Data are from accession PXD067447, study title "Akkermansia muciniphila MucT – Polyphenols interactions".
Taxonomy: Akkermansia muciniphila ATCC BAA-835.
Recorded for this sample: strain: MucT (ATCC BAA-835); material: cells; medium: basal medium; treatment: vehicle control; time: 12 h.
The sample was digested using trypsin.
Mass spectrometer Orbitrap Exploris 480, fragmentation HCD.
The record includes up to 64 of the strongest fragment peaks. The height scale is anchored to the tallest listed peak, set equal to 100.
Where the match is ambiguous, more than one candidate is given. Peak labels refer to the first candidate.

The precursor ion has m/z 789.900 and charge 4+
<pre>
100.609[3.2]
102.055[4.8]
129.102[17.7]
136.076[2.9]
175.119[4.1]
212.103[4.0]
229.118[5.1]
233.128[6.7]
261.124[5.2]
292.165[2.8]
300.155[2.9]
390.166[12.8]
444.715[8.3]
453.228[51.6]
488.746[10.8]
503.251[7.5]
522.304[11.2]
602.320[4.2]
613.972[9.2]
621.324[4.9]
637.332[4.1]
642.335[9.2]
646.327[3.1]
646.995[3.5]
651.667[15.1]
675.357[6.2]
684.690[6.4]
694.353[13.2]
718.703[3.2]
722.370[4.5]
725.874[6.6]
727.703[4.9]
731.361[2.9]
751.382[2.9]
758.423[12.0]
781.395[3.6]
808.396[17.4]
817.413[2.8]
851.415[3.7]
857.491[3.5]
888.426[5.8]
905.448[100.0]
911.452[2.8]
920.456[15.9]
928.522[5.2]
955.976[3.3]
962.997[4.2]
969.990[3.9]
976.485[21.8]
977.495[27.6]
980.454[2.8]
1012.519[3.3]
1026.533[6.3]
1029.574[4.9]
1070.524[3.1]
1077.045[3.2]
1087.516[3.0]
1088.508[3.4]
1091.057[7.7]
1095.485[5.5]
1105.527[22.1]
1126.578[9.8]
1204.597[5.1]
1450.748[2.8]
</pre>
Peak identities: y1 +R 175.119; y4 +AYI 522.304; y5 +D 637.332; y6 +G 694.353; y7 +N 808.396; y8 +P 905.448; y8^2+ 453.228; y9 +A 976.485; y9^2+ 488.746; y10 +E 1105.527; y11 +V 1204.597; b2 +KY 292.165; b5 +SEL 621.324; b6 +T 722.370; b7 +E 851.415; b8 +E 980.454; b9 +D 1095.485; b12 +KKV 1450.748; b12^2+ 725.874; b15^2+ +PYE 920.456; b15^3+ 613.972; b16^3+ +I 651.667; b17^2+ +V 1026.533; b17^3+ 684.690; b18^2+ +E 1091.057; b18^3+ 727.703; b19^2+ +A 1126.578; b19^3+ 751.382; y8-NH3 888.426; y8-NH3^2+ 444.715; y10-H2O 1087.516; y10-NH3 1088.508; b15-H2O^2+ 911.452; int. PN 212.103; int. VE 229.118; int. PY-CO 233.128; int. PY 261.124; int. VEA 300.155; int. PYE 390.166; int. PYEI 503.251; int. PYEIV 602.320; int. PYEIVE 731.361; imm. E 102.055; imm. Y 136.076
Putative IDs:
1. KYSELTEEDKKVPYEIVEAPNGDAYIR: very strong
Monoisotopic mass: 3155.5663 Da | Intensity explained: 78% | Protein's organism: Akkermansia muciniphila | Observed mass: 3155.571 Da | Order taken from the database: K1-Y2, S3-L5, K10-V12, P13-E15, A24-I26